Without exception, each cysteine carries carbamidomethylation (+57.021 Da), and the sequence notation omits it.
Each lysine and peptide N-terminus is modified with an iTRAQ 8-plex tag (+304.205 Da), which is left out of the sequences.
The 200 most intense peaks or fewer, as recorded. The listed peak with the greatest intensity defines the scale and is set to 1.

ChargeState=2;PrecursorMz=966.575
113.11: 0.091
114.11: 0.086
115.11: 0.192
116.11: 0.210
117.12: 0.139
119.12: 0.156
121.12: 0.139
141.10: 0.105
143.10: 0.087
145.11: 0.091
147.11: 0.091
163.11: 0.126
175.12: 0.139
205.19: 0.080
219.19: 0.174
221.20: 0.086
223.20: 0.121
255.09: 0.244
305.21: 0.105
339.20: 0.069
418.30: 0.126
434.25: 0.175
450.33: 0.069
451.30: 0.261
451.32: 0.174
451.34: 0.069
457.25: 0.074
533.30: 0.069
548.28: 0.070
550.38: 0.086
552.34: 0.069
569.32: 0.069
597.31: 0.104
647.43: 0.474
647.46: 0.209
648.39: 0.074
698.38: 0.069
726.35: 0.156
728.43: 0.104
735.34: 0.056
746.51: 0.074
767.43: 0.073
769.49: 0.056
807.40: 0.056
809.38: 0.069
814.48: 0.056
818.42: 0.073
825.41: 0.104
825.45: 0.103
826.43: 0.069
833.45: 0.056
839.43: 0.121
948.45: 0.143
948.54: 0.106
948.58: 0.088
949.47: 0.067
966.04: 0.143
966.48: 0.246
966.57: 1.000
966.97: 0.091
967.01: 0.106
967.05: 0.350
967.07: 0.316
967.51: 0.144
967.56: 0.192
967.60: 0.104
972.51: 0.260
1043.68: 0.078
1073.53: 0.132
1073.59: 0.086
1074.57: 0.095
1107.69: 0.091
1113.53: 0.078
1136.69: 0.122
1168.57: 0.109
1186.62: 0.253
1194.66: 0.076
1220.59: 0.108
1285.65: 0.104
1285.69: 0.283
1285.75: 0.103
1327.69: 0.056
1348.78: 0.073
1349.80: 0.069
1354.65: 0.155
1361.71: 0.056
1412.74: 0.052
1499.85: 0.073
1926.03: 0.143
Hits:
1. EYEVFTIVPVK (0.99)
PTMs: only the fixed ones
Elemental formula: C78[13C]14H146N18[15N]2O24
Bond coverage: 10 of 10
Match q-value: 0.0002
Measured neutral mass: 1931.135 Da
Fragment annotation:
113.11	reporter ion
114.11	reporter ion
115.11	reporter ion
116.11	reporter ion
117.12	reporter ion
119.12	reporter ion
305.21	whole tag
434.25	b1
451.32	y1
550.38	y2
569.32	a2
597.31	b2
647.43	y3
698.38	a3
726.35	b3
746.51	y4
807.40	b4-H2O
825.41	b4
972.51	b5
1073.53	b6
1107.69	y7
1186.62	b7
1285.69	b8

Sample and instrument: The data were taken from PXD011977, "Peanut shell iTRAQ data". The analysed material came from Arachis hypogaea. Protein cleavage by trypsin. MS instrument: TripleTOF 5600.